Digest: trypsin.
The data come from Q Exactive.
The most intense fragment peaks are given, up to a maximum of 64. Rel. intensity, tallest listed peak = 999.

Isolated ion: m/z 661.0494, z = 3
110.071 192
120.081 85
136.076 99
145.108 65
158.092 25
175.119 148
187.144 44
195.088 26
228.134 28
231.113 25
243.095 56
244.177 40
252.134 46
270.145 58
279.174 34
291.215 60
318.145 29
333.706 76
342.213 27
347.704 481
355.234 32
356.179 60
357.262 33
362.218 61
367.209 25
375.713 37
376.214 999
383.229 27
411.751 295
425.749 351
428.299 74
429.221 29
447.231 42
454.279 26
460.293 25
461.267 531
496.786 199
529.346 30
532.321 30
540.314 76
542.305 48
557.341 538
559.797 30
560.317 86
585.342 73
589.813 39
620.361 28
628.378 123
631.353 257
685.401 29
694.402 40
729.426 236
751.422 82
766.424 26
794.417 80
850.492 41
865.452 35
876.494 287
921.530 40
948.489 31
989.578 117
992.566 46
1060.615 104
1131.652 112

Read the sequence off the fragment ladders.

Precursor m/z 661.0494, charge 3+, neutral mass 1980.126 Da.

For the y series, read from the C-terminus and start from water plus a proton (19.018):
y1 175.119: +156.101 = R
y? 460.293: +285.174 = a stretch of undetermined residues
y? 628.378: +168.085 = a gap that could be A + P
y? 729.426: +101.048 = T
y? 876.494: +147.068 = F
y? 989.578: +113.084 = L/I
y? 1060.615: +71.037 = A
y? 1131.652: +71.037 = A
Remainder from the last y ion to MH+: 849.48 = a stretch of undetermined residues

b series, read from the N-terminus, beginning at a proton (1.007):
b1 244.177: +243.170 = V with the terminal +144.10
b2 357.262: +113.085 = L/I
b3 428.299: +71.037 = A
b4 557.341: +129.042 = E
b5 694.402: +137.061 = H
b6 751.422: +57.020 = G
b7 850.492: +99.070 = V
b8 921.530: +71.038 = A
b9 992.566: +71.036 = A

That gives [iTRAQ4plex]-VLAEHGVAALFT<gap 168.085><gap 285.174>R; these steps do not settle the rest. Leu and Ile weigh the same, so both are written L.

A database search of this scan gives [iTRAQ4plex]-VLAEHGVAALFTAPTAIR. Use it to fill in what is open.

168.085 Da is AP, whose residues add up to 168.090.
285.174 Da is TAI, whose residues add up to 285.169.
Whole peptide: calculated 1980.128 Da, measured 1980.126.

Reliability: 0.99
Ion assignments:
b6++ 376.214
b4 557.341
b8++ 461.267
b5++ 347.704
b7++ 425.749
y8 876.494
y7 729.426
b9++ 496.786
Imm-H 110.071
y1 175.119
y6 628.378
y9 989.578
y11 1131.652
y10 1060.615
Imm-F 120.081
b6 751.422
y5-NH3 540.314
b3 428.299
cleaved tag 145.108
int. TAP 270.145
int. TAP-H2O 252.134
b9 992.566
b7 850.492
b5 694.402
b8 921.530
b1 244.177
y5++ 279.174
b2 357.262
int. VAAL 355.234
a4 529.346
int. GVA 228.134
int. PTAI 383.229
y3-NH3 342.213
int. HG 195.088
b6-H2O++ 367.209
y1-NH3 158.092
y4 460.293